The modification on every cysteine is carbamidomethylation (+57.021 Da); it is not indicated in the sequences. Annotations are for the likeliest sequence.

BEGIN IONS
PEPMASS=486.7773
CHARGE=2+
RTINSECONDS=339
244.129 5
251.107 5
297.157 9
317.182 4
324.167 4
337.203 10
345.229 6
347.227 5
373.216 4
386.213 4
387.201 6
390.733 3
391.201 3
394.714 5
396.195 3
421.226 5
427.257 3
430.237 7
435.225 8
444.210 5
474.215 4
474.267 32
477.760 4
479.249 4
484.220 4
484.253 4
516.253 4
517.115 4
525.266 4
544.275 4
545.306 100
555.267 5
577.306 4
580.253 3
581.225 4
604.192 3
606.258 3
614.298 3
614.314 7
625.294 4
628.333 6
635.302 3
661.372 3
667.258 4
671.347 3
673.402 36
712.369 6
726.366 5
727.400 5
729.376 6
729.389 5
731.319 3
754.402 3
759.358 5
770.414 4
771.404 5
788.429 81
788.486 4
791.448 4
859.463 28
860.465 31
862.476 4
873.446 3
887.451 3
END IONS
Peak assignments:
* 545.306 = y_5
* 788.429 = y_7
* 673.402 = y_6
* 474.267 = y_4
* 860.465 = y_8 M+1
* 859.463 = y_8
* 337.203 = y_6++
* 430.237 = y_8++
* 345.229 = y_3
* 628.333 = b_6
* 771.404 = y_7-NH3
* 244.129 = int. DK
* 394.714 = y_7++
* 444.210 = int. DKAE
* 421.226 = y_8-H2O++
* 727.400 = b_7
* 770.414 = y_7-H2O
Candidate: LADKAEVAR (0.99)
Mods: none | Molecular formula: C41H73N13O14 | Precursor mass error: +0.1 ppm | Share of listed intensity explained: 65% | Cleavages seen: 7 of 8 | Order not shown by the fragments: A8-R9

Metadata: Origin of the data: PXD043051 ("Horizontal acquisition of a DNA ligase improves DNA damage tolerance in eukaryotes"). Source species: Adineta vaga. Recorded for this sample: material: whole animal soluble protein extract. Cleaved with trypsin. The instrument was timsTOF Pro.